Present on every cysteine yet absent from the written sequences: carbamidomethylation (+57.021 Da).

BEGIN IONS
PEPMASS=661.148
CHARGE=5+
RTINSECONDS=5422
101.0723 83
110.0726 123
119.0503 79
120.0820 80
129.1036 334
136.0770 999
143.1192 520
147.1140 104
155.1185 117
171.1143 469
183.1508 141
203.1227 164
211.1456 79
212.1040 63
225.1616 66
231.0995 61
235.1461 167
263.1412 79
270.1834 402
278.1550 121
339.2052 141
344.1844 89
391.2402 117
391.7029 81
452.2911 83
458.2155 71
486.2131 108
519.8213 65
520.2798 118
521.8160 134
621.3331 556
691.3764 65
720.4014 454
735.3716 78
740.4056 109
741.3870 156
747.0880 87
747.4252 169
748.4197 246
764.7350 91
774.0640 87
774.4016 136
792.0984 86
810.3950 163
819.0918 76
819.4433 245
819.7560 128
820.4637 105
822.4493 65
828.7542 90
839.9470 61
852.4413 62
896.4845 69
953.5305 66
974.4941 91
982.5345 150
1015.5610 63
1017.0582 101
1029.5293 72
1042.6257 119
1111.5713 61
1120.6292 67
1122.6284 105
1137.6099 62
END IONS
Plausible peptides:
1) YGQHPNIITLKDVYDDGKYVYVVTELMK | 90%
Modifications: none
Formula: C152H233N35O45S
Intensity explained: 42%
Bond coverage: 12 of 27
Observed mass: 3300.704 Da
Order taken from the database: Y1-H4, P5-I7, I8-L10, K11-V13, Y14-K18, Y19-V20, Y21-V22
Fragment assignments: imm. Q at 101.07 | imm. H at 110.07 | y1-H2O at 129.10 | imm. Y at 136.08 | y1 at 147.11 | y2 at 278.16 | TEL internal at 344.18 | y3 at 391.24 | a4 at 458.22 | b4 at 486.21 | y4 at 520.28 | y5 at 621.33 | y6 at 720.40 | b13 2+ at 740.41 | b20 3+ at 774.06 | b20 3+ isotope at 774.40 | b7 at 810.40 | y8 at 982.53 | b18 2+ at 1029.53 | b10 at 1137.61

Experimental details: The sample was obtained from Homo sapiens. Recorded for this sample: extract: whole proteome; method: triplex SILAC (light/medium/heavy), basic reversed-phase fractionation, Q Exactive; silac mix: light lenalidomide 1 uM, medium lenalidomide 10 uM, heavy DMSO; fraction: 01. Digest: trypsin. Ion dissociation was performed by HCD.